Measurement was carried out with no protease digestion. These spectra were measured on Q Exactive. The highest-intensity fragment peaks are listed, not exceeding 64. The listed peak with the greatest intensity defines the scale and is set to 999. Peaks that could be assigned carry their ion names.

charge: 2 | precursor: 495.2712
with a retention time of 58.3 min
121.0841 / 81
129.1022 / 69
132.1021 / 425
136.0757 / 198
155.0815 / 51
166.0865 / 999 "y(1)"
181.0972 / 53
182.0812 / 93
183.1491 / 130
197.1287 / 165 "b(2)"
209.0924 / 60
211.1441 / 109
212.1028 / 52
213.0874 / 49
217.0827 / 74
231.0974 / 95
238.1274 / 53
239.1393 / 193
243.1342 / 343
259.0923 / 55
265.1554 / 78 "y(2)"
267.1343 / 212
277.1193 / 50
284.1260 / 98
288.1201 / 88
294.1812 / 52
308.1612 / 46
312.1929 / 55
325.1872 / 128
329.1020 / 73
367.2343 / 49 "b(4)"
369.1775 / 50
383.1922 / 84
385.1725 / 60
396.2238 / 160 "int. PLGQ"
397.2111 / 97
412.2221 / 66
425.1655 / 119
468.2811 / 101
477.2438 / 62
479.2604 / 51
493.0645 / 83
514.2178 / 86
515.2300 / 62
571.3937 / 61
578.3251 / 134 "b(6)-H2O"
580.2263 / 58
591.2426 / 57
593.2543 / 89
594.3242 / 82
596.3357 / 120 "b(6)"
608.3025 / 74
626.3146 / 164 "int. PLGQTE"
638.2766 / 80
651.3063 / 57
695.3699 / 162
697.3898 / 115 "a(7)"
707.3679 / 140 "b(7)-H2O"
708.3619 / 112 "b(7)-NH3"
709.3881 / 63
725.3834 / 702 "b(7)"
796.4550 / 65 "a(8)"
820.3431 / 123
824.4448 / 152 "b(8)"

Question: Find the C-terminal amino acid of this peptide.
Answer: F = phenylalanine.

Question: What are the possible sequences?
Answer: VPLGQTEVF
Posterior probability: 99%

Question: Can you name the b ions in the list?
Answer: b2, b4, b6, b7 and b8.

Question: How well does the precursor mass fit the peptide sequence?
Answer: The calculated m/z is 495.2687, so the error is +4.9 ppm.

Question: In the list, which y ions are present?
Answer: y1 and y2.

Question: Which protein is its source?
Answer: THO complex subunit 6 (THOC6, Q86W42), residues 9 to 17.